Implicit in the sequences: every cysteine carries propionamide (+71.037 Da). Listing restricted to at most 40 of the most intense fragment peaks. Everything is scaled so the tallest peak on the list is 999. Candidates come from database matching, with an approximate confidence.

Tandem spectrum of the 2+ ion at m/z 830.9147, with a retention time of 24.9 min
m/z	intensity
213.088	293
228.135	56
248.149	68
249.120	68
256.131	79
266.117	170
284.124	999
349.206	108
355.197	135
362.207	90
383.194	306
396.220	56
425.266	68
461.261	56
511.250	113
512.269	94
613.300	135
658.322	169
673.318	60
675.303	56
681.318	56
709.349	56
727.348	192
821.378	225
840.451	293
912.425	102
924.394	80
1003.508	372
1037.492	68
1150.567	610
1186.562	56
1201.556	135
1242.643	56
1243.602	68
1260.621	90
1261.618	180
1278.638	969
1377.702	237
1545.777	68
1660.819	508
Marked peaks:
- b2, 213.088
- VQ internal, 228.135
- a3, 256.131
- b3-18, 266.117
- b3, 284.124
- y3, 349.206
- a4, 355.197
- b4, 383.194
- b5, 511.250
- y4, 512.269
- b6, 658.322
- y6-18, 709.349
- y6, 727.348
- b7, 821.378
- y7, 840.451
- y8, 1003.508
- y9, 1150.567
- y10-18, 1260.621
- y10-17, 1261.618
- y10, 1278.638
- y11, 1377.702
- y13, 1545.777
- p, 1660.819
Assignment: DPAVQFYLNTYTTK (confidence 99%)
PTMs: none
Bond coverage: 10 of 13
Precursor neutral mass: 1659.815 Da
Order not shown by the fragments: N9-T10, T12-K14

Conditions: Sampled organism(s): Dicentrarchus labrax. The proteins underwent trypsin digestion. The mass spectrometer used for acquisition was TripleTOF 5600.